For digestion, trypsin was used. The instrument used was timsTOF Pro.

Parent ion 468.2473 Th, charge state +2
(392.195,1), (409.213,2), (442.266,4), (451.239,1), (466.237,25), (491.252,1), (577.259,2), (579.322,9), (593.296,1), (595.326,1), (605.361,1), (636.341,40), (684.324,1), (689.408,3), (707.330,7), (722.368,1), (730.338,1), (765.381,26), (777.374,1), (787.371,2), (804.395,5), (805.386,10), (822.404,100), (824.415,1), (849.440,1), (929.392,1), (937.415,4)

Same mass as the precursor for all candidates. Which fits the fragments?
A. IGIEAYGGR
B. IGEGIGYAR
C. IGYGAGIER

B

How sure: firm, 99%
Fragment ions: 409.213: y3, 466.237: y4, 579.322: y5, 636.341: y6, 765.381: y7, 804.395: y8-H2O, 822.404: y8